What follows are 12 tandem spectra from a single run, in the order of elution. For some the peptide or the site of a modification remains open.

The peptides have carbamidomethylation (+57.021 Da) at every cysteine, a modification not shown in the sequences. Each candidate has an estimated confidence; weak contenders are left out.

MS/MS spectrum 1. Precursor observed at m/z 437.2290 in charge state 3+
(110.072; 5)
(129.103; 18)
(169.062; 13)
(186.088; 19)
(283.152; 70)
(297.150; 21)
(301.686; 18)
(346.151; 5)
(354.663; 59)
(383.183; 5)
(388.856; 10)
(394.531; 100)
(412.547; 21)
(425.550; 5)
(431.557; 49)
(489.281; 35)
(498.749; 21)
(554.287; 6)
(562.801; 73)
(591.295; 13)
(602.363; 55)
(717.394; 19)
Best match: GQNRHDLGREK
How sure: 90%
Labelled peaks: y9 2+ 562.801, b6 2+ 354.663, y5 602.363, precursor-NH3 3+ 431.557, y4 489.281, b5 2+ 297.150, b2 186.088, y6 717.394, y5 2+ 301.686, y1-H2O 129.103, b2-NH3 169.062, y9-NH3 2+ 554.287, b6-NH3 2+ 346.151, H immonium 110.072

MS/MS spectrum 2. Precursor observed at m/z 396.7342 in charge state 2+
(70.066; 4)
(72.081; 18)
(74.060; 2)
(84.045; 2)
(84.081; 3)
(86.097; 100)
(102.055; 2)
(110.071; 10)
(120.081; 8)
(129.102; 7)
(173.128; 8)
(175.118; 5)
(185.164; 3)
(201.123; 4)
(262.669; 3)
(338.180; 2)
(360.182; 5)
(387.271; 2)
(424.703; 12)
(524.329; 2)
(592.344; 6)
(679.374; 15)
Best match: LSAFNLK
How sure: 80%
Not ruled out: something unlisted [20%]
Labelled peaks: L/I immonium 86.097, y6 679.374, a2 173.128, F immonium 120.081, y1-H2O 129.102, y5 592.344, b2 201.123, K-NH3 immonium 84.081

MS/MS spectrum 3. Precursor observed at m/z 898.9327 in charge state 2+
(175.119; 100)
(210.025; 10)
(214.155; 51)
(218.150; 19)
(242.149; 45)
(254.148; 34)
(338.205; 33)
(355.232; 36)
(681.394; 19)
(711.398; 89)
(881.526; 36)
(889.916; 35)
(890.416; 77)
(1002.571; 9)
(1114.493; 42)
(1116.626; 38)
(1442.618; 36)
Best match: QLLAQEGGHDGFYYAK
How sure: 90%
Labelled peaks: precursor-NH3 2+ 890.416, a2 214.155, b2 242.149, y10 1114.493, y13 1442.618, b3 355.232, precursor-H2O 2+ 889.916, b3-NH3 338.205, y2 218.150

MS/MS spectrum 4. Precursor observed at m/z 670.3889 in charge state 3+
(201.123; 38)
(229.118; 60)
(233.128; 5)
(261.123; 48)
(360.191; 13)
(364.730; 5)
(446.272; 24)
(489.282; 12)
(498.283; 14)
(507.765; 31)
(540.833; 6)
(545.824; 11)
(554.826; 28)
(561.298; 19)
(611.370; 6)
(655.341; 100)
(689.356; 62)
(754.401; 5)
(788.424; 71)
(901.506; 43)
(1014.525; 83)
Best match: LDKGRGPVATILVQDGTLR
How sure: 90%
Labelled peaks: y7 788.424, y6 689.356, b2 229.118, y8 901.506, a2 201.123, b11 2+ 554.826, y4 446.272, y5 561.298, b10 2+ 498.283, b10-H2O 2+ 489.282, b11-H2O 2+ 545.824, b12 2+ 611.370

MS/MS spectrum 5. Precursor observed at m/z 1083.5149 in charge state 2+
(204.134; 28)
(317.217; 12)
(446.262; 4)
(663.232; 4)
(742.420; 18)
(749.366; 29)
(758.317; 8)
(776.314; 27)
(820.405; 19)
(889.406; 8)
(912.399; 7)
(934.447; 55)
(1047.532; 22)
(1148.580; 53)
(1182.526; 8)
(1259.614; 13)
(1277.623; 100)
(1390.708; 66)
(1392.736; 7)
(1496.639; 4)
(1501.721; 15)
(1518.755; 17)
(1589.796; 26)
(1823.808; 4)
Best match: ISESCAQIETLNASTDEIGK
How sure: 99%
Labelled peaks: y12 1277.623, y13 1390.708, y9 934.447, y11 1148.580, y7 749.366, y2 204.134, y15 1589.796, y10 1047.532, y8 820.405, y14 1518.755, y12-H2O 1259.614, y3 317.217, b7-H2O 758.317, b8 889.406, y4 446.262

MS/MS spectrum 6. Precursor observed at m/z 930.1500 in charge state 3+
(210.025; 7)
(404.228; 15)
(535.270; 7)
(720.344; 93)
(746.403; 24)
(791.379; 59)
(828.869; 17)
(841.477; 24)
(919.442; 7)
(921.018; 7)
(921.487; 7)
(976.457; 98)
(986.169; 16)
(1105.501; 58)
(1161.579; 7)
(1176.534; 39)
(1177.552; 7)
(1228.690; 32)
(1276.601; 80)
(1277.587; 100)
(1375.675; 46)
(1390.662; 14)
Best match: GISLQAFGKPVTAQITAEGQAGQMQTR
How sure: 90%
Labelled peaks: y12 1277.587, y9 976.457, y6 720.344, y7 791.379, y10 1105.501, y11 1176.534, y3 404.228, y13 1390.662, y4 535.270, y8 919.442

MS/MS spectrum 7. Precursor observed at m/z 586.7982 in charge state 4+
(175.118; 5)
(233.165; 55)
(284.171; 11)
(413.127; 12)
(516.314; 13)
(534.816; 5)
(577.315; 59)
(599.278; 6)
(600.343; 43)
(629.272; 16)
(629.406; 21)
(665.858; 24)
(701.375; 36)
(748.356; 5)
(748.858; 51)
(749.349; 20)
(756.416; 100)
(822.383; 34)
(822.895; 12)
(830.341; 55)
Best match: THGDFASNIAMMLAKPAGMKPR
How sure: 90%
Labelled peaks: y7 756.416, b8 830.341, y11 2+ 600.343, y13 2+ 701.375, y12 2+ 665.858, b6 629.272, y10 2+ 534.816, y1 175.118

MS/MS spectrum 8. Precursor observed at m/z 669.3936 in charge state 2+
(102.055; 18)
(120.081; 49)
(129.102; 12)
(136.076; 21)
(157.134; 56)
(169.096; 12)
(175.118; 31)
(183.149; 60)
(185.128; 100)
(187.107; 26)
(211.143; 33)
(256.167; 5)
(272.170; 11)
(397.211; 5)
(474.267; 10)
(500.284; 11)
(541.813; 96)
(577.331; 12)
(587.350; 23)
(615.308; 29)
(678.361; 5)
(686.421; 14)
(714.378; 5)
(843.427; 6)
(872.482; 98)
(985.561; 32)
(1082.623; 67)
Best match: ALAPLGEVIALDR
How sure: 99%
Labelled peaks: b2 185.128, y8 872.482, y10 2+ 541.813, y10 1082.623, int(PL-CO) 183.149, a2 157.134, int(PL) 211.143, y9 985.561, y1 175.118, y5 587.350, E immonium 102.055, y6 686.421, y11 2+ 577.331, int(AP) 169.096, y4 474.267, int(PLGE) 397.211, b3 256.167

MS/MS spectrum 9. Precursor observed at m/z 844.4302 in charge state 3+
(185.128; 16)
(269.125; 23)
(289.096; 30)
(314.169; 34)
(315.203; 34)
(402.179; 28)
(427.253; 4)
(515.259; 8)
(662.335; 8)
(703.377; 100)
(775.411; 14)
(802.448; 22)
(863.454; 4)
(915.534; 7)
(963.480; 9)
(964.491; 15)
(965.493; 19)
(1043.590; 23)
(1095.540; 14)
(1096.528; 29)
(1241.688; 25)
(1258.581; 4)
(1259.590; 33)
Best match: CQILFLCSPGNPTGALVPMNTLK
How sure: 90%
Labelled peaks: y6 703.377, b2 289.096, b3 402.179, y12 1241.688, y10 1043.590, int(PGN) 269.125, y7 802.448, int(AL) 185.128, b6 775.411, b4 515.259, b5 662.335, y8 915.534

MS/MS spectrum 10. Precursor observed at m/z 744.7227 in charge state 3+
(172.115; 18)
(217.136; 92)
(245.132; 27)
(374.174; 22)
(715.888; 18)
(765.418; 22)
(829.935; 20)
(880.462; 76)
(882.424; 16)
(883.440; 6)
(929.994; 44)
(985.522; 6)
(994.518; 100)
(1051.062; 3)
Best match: MIEVTEVSIAELRDALETGR
How sure: 90%
Labelled peaks: y18 2+ 994.518, a2 217.136, y16 2+ 880.462, y17 2+ 929.994, b2 245.132, b3 374.174, y14 2+ 765.418, y15 2+ 829.935, y13 2+ 715.888, y18-H2O 2+ 985.522, y19 2+ 1051.062

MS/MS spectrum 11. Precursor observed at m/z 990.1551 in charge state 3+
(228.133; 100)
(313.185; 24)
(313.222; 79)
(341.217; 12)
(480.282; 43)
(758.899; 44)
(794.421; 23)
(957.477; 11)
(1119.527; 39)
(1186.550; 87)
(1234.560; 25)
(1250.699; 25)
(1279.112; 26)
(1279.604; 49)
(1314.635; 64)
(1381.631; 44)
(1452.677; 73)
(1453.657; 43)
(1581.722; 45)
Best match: VAGIAGKPYFVFHEAFDYFEAEYGLK
How sure: 90%
Labelled peaks: b3 228.133, y19 2+ 1186.550, a4 313.222, y12 1452.677, y22 2+ 1314.635, y21 2+ isotope 1279.604, y13 1581.722, y11 1381.631, b14 2+ 758.899, y4 480.282, y9 1119.527, y21 2+ 1279.112, b12 1250.699, y10 1234.560, int(AGIA) 313.185, b15 2+ 794.421, b4 341.217

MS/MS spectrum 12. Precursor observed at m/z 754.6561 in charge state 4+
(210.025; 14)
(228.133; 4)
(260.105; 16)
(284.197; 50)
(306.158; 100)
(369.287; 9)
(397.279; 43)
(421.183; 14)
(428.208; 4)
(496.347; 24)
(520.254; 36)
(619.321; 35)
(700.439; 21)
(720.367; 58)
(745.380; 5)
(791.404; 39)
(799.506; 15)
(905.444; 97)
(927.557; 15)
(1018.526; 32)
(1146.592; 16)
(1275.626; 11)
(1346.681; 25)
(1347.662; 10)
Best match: VALLVFGVQLAEAMQVAEQINATVVDMR
How sure: 99%
Labelled peaks: y2 306.158, y8 905.444, y6 720.367, b3 284.197, b4 397.279, y7 791.404, y4 520.254, y5 619.321, y9 1018.526, y12 1346.681, b5 496.347, b7 700.439, y10 1146.592, int(MQ) 260.105, b9 927.557, b8 799.506, y3 421.183, y11 1275.626, a4 369.287, int(VQ) 228.133

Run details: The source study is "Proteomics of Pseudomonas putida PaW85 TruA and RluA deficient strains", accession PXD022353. The sample material stems from Pseudomonas putida KT2440. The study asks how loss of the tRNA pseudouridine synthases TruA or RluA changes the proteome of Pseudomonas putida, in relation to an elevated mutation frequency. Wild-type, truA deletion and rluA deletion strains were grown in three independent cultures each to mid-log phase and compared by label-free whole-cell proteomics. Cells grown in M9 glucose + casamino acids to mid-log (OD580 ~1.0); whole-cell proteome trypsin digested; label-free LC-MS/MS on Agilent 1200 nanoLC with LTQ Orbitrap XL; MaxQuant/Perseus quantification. Sample details: strain: PaW85 (KT2440 isogenic); material: whole cells; genotype: wild type; medium: M9 glucose + casamino acids; time: mid-log phase. Proteins were proteolysed with trypsin. Instrument used: LTQ Orbitrap XL.